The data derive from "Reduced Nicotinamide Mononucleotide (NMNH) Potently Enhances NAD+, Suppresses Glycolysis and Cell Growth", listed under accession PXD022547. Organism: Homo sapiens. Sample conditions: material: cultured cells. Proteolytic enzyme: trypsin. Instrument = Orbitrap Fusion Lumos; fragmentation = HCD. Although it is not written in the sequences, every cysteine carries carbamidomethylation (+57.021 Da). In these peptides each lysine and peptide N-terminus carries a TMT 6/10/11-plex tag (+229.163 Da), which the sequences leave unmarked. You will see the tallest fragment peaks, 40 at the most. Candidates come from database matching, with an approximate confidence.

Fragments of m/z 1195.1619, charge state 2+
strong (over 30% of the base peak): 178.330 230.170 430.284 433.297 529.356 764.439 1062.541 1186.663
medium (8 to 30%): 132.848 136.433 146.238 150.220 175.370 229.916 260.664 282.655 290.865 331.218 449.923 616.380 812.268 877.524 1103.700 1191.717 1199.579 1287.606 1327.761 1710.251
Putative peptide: TVVSGSCAAHSLLITTEGK
How sure: almost certain, 99%
Competing matches: none
PTMs: only the fixed ones; Monoisotopic mass: 2388.3088 Da; Precursor error: +0.2 ppm; Intensity explained: 53%; Backbone bonds with an ion: 9 of 18; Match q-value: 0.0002; Source protein: Protein RCC2 (RCC2, Q9P258); Protein positions: 152-170; Precursor neutral mass: 2388.309 Da
Peak identities: 764.439 is y5 | 529.356 is b3 | 430.284 is b2 | 1062.541 is b9 | 1186.663 is precursor-NH3++ | 230.170 is tag ion | 433.297 is y2 | 1327.761 is y10 | 877.524 is y6 | 1103.700 is y8 | 331.218 is b1 | 616.380 is b4